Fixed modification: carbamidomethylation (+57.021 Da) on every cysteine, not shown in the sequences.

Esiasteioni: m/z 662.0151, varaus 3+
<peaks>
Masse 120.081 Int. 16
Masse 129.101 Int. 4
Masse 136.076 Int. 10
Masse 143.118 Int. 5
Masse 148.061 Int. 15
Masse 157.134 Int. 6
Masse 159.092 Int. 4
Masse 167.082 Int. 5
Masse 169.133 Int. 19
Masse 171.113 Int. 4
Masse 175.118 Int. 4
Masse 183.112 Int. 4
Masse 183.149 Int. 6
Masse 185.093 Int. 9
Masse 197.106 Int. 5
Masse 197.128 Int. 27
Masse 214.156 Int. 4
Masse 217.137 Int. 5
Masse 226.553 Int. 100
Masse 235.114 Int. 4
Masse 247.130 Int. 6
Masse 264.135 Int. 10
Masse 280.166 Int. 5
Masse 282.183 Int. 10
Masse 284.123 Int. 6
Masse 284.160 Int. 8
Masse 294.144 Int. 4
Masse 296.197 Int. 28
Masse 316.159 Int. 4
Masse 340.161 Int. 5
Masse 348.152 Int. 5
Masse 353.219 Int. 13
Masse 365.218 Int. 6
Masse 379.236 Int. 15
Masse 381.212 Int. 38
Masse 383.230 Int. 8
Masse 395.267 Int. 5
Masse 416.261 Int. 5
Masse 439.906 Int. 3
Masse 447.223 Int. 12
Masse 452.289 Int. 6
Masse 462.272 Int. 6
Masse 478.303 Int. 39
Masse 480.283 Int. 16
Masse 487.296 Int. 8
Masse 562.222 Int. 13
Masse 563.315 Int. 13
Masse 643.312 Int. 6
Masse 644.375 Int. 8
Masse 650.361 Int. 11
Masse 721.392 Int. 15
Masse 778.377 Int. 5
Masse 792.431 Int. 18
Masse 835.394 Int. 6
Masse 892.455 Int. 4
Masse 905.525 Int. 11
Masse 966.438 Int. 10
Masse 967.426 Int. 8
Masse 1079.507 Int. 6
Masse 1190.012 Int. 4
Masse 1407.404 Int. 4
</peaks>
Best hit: DPHSVLEGMIIAAYAIGAR [very high, 99%]
Modified residues: none | Monoisotopic mass: 1983.0248 Da | Explained intensity: 19% | Bonds covered: 10 of 18 | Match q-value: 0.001 | From protein: 4Fe-4S dicluster domain-containing protein (CBS1_01715, A0ABX5QUE9) | Observed mass: 1983.023 Da
Fragment ions: 175.118 = y1, 416.261 = y4, 487.296 = y5, 650.361 = y6, 721.392 = y7, 792.431 = y8, 905.525 = y9, 778.377 = b7, 835.394 = b8, 966.438 = b9, 1079.507 = b10, 316.159 = b6-H2O++, 185.093 = a2, 136.076 = imm(Y)

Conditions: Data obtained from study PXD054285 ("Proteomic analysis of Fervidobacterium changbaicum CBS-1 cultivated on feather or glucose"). organism=Fervidobacterium changbaicum. The sample: strain: CBS-1; genome: CP026721. Proteins were cut into peptides with trypsin. The measurements were made on Orbitrap Exploris 480.